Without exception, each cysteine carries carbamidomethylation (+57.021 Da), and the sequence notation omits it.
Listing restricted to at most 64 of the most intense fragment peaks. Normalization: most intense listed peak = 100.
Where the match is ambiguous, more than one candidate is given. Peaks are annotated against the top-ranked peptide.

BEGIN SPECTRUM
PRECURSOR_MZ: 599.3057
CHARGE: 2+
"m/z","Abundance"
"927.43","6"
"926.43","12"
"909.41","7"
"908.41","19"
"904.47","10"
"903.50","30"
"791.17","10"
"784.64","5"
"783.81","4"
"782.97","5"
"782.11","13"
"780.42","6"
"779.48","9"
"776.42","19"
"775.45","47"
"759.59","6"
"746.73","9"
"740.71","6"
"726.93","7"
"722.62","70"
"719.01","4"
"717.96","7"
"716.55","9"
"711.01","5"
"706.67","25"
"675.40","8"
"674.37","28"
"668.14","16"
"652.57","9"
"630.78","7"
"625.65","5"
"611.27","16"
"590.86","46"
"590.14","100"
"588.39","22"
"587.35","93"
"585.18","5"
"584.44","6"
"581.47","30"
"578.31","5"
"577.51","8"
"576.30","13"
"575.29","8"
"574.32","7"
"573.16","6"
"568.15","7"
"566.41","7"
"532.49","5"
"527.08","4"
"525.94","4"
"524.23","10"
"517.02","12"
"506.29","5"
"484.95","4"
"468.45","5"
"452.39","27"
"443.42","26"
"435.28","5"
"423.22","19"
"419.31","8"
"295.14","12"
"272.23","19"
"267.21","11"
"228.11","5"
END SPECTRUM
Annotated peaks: 267.21 [a2] | 272.23 [y2] | 295.14 [b2] | 419.31 [y3] | 423.22 [b3] | 443.42 [y8-18^2] | 452.39 [y8^2] | 506.29 [b4-18] | 524.23 [b4] | 525.94 [y9^2] | 587.35 [y5] | 588.39 [y5 13C] | 590.14 [prec-18^2] | 611.27 [b5] | 674.37 [y6] | 675.40 [y6 13C] | 775.45 [y7] | 776.42 [y7 13C] | 779.48 [b7] | 780.42 [b7 13C] | 903.50 [y8] | 904.47 [y8 13C] | 908.41 [b8-18] | 926.43 [b8] | 927.43 [b8 13C]
Top hit: FFQTSPAFPR [0.99]
Mass error: -0.8 ppm
Share of listed intensity explained: 58%
From protein: Innexin (inx, K1S2N7)
Protein positions: 12-21
Species: Magallana gigas
Precursor neutral mass: 1196.597 Da

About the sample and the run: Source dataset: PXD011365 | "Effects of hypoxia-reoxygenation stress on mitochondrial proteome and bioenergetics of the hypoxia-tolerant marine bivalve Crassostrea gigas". Source organism: Magallana gigas. Sample conditions: material: gill mitochondria; extract: phosphoprotein-enriched mitochondrial proteins. Proteins were cut into peptides with trypsin. The fragment scans are low resolution (about ±0.5 m/z).